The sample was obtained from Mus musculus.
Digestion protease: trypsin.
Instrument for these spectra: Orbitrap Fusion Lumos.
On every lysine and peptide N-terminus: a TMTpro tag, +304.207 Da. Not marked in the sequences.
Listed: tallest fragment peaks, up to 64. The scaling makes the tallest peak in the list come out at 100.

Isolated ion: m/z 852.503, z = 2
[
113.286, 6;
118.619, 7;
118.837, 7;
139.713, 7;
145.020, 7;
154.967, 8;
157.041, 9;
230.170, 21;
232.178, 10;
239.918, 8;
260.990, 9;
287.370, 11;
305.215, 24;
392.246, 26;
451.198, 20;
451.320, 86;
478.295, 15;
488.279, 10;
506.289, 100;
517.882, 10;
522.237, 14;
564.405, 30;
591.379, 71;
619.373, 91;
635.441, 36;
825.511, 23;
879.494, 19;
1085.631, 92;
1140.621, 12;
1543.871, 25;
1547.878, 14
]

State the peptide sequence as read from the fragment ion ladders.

The precursor's neutral mass is 1702.991 Da, given m/z 852.503 and charge 2+.

Reading the y ions from the C-terminus, with water plus a proton (19.018) as the start:
y1 451.320: +432.302 = K(+304.21)
y2 564.405: +113.085 = L/I
y3 635.441: +71.036 = A
y4 825.511: +190.070 = W(+3.99)
y6 1085.631: +260.120 = possibly L/I + M(+15.99), or P + Y (order not shown)
What remains between the final y ion and the whole peptide (MH+)? 618.37 = unidentified residues

Series: b; read from: N-terminus; start: a proton (1.007):
b1 392.246: +391.239 = S with the terminal +304.21
b2 506.289: +114.043 = N
b3 619.373: +113.084 = L/I
b5 879.494: +260.121 = possibly L/I + M(+15.99), or P + Y (order not shown)

Reading, N- to C-terminus: SNL<gap 260.121>W(+3.99)ALK (unresolved stretches are given as masses). Any L could be I.

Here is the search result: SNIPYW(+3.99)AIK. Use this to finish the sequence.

The gap of 260.121 is PY, calculated 260.116.
The whole peptide comes to 1702.990 Da, against 1702.991 measured.

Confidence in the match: 90%
Marked peaks: b2 = 506.289 | y6 = 1085.631 | b3 = 619.373 | y1 = 451.320 | a3 = 591.379 | y3 = 635.441 | y2 = 564.405 | b1 = 392.246 | tag ion = 305.215 | y4 = 825.511 | int(PYW(+3.99)) = 451.198 | b5 = 879.494 | a2 = 478.295 | int(PYW(+3.99)A) = 522.237 | b2-H2O = 488.279